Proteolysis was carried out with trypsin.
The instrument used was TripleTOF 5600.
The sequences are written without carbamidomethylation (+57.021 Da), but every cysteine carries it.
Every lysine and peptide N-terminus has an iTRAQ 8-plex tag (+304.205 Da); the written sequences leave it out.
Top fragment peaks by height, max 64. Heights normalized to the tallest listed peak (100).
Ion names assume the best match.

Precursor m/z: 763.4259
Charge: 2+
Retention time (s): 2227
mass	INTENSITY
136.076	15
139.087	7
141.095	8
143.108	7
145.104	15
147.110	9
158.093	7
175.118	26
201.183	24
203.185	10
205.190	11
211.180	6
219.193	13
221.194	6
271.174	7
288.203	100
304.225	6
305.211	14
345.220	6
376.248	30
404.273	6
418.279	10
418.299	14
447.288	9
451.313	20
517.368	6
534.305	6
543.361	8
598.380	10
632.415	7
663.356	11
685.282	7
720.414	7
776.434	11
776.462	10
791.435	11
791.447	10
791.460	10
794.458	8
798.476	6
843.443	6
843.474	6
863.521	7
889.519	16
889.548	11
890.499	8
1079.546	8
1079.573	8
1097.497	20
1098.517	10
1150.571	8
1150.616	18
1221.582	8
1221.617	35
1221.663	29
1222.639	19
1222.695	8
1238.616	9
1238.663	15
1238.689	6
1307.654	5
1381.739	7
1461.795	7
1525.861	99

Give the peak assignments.
ion	m/z
y2	288.203
b1	376.248
y1	175.118
y10	1150.616
b6	889.519
imm(Y)	136.076
b9	1238.663
intact tag	305.211
b4	663.356
b5	776.434
b2	447.288
y9	1079.573
y2-NH3	271.174
y1-NH3	158.093

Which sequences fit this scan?
1. AASELLYADLR | secure, 99%

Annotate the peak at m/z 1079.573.
The peak at m/z 1079.573 is the ion y9, which here means the last 9 residues (SELLYADLR), charge 1+.

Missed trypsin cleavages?
None.

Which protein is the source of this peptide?
Laminin subunit alpha 5 (LAMA5, A0ABI7WF80), residues 1669 to 1679.

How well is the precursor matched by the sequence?
Expected m/z 763.4300; deviation -5.4 ppm.